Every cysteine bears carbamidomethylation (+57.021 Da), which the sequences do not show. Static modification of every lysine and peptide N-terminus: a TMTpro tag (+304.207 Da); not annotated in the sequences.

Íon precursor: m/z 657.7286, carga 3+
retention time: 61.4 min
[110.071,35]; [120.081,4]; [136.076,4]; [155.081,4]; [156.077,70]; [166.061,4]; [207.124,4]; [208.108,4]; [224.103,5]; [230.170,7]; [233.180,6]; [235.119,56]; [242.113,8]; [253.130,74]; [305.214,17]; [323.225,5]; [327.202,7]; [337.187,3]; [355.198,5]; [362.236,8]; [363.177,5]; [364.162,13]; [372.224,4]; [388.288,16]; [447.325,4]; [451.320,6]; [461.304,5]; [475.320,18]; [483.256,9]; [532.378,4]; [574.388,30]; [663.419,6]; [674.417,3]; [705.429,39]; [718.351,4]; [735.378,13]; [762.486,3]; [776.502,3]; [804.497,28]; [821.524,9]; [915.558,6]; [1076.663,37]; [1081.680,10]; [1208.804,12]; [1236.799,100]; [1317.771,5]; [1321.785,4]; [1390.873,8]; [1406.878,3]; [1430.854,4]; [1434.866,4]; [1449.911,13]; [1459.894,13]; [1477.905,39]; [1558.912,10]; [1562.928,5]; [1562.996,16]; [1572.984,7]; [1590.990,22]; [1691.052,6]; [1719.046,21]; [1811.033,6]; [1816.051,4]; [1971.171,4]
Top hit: GLVMVKPGSIQPH
Reliability: near certain
Modifications: only the fixed ones; Chemical formula: C77[13C]14H153N19[15N]4O22S; Calculated mass: 1970.1632 Da; Intensity explained: 80%; Bond coverage: 11 of 12; Protein match: Elongation factor Tu, mitochondrial (Tufm, P85834); Protein positions: 337-349; Protein's organism: Rattus norvegicus; Observed mass: 1970.164 Da; Residues whose order the peaks leave open: P7-G8
Matched peaks: {"imm. H": 110.071, "int. PG": 155.081, "y_1+": 156.077, "int. PGS-H2O": 224.103, "y_2-H2O+": 235.119, "int. PGS": 242.113, "y_2+": 253.130, "whole tag": 305.214, "int. PGSI": 355.198, "b_1+": 362.236, "y_3-H2O+": 363.177, "y_3-NH3+": 364.162, "a_2+": 447.325, "b_2+": 475.320, "int. PGSIQ": 483.256, "int. VK": 532.378, "b_3+": 574.388, "int. MVK": 663.419, "int. KPGS": 674.417, "b_4+": 705.429, "y_7-NH3+": 718.351, "y_7+": 735.378, "int. VMVK": 762.486, "a_5+": 776.502, "b_5+": 804.497, "a_6+": 1208.804, "b_6+": 1236.799, "b_8+": 1390.873, "a_9+": 1449.911, "b_9-H2O+": 1459.894, "b_9+": 1477.905, "a_10+": 1562.996, "b_10-H2O+": 1572.984, "b_10+": 1590.990, "a_11+": 1691.052, "b_11+": 1719.046, "prec+": 1971.171}

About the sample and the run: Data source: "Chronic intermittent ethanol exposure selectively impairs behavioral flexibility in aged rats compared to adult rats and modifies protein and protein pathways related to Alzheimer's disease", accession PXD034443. This one is from Rattus norvegicus. Sample conditions: material: hippocampus; time: young adult (8 weeks old at start); tmt mix: ethanol gavage and water gavage rats; fraction: 20. Cleavage enzyme: trypsin. Which instrument? Q Exactive HF.